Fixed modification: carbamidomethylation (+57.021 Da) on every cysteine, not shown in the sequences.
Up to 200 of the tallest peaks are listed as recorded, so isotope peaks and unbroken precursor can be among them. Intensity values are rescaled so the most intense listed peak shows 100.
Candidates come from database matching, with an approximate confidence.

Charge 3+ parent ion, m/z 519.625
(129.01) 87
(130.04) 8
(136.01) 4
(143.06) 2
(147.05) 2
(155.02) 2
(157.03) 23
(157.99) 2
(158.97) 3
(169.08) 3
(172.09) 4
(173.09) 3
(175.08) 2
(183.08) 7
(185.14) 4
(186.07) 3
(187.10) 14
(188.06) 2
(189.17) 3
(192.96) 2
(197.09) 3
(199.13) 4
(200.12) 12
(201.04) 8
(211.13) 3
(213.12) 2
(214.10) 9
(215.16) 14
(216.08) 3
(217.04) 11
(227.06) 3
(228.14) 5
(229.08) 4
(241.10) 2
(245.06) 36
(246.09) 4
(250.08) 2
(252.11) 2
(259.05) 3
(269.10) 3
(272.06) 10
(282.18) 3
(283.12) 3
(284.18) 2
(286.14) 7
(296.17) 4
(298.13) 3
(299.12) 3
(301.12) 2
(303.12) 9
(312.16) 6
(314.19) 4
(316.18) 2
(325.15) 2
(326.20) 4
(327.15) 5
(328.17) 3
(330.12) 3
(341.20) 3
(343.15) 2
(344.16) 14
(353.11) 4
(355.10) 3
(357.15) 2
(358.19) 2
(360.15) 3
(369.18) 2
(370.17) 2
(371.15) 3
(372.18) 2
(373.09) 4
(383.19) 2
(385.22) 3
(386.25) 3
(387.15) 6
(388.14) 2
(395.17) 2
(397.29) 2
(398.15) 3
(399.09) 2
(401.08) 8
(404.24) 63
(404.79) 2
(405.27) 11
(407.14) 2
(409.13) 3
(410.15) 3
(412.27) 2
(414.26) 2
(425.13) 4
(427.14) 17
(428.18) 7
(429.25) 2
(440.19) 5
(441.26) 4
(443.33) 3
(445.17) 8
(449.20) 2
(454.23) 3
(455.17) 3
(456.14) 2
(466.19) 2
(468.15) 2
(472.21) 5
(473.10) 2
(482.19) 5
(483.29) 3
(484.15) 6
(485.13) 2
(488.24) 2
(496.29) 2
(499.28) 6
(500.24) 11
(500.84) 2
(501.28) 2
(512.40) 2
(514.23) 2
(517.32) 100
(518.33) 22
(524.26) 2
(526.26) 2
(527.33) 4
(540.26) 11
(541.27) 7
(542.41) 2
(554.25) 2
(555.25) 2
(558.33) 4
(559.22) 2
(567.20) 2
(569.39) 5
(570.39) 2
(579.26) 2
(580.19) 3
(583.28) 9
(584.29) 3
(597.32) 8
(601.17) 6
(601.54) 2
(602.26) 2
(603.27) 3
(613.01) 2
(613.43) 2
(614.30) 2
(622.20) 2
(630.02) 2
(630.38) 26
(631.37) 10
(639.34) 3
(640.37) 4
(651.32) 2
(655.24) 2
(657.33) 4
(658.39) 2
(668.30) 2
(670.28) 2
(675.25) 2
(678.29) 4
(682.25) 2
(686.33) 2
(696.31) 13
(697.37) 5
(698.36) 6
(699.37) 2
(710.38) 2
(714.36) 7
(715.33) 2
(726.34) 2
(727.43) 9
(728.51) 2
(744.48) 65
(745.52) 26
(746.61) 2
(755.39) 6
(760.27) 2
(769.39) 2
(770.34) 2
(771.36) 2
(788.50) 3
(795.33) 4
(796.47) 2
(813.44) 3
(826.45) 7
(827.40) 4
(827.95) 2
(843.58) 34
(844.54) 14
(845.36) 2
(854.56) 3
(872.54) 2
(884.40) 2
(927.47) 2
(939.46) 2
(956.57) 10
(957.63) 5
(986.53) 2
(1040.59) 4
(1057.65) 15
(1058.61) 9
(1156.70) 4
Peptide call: GVDEVTIVNILTNR[Methyl] - probable
Molecular formula: C67H117N19O23
Theoretical neutral mass: 1555.8570 Da
Intensity explained: 49%
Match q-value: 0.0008
Observed mass: 1555.853 Da
Order taken from the database: G1-V2
Fragment ions:
a2: 129.01
b2: 157.03
y1: 189.17
b3: 272.06
y2: 303.12
b4: 401.08
y3: 404.24
b5: 500.24
y4: 517.32
y4 isotope: 518.33
b6-H2O: 583.28
b6-H2O isotope: 584.29
y5: 630.38
y5 isotope: 631.37
b7-H2O: 696.31
b7-H2O isotope: 697.37
b7: 714.36
b7 isotope: 715.33
y6-NH3: 727.43
y6-NH3 isotope: 728.51
y6: 744.48
y6 isotope: 745.52
b8: 813.44
y7: 843.58
y7 isotope: 844.54
b9: 927.47
y8: 956.57
y8 isotope: 957.63
b10: 1040.59
y9: 1057.65
y9 isotope: 1058.61
y10: 1156.70

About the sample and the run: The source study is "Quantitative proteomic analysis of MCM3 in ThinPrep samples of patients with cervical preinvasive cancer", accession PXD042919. Organism of origin: Homo sapiens. Experimental condition: material: cervical cytology cells (ThinPrep liquid-based sample); method: Orbitrap Fusion, DDA. Digestion: trypsin. Fragment m/z values are accurate only to about 0.5.